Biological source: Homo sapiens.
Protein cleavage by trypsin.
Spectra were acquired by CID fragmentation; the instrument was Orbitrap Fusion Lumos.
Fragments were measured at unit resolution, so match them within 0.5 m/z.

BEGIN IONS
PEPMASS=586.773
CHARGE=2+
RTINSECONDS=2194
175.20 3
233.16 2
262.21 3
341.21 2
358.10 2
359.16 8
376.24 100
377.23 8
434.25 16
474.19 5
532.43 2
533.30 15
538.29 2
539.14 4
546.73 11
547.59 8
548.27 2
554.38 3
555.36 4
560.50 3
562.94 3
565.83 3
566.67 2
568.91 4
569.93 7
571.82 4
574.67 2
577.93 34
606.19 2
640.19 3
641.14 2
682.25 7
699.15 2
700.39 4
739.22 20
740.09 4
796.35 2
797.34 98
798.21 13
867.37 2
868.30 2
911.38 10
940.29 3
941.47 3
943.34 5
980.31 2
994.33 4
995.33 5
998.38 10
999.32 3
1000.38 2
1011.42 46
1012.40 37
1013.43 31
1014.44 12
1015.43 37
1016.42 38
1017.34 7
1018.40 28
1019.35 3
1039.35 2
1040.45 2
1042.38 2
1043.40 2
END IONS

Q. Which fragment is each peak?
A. 175.20 = y1 | 262.21 = y2 | 358.10 = y3-H2O | 359.16 = y3-NH3 | 376.24 = y3 | 377.23 = y3 M+1 | 434.25 = b1 | 474.19 = y4-NH3 | 533.30 = b2 | 577.93 = p-H2O(2+) | 640.19 = y5 | 682.25 = b3 | 739.22 = y6 | 740.09 = y6 M+1 | 797.34 = b4 | 798.21 = b4 M+1 | 911.38 = b5 | 980.31 = b6-H2O | 998.38 = b6 | 999.32 = b6 M+1

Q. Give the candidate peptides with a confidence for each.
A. [+304.2071]-EVC[+45.9877]DNSR - 0.99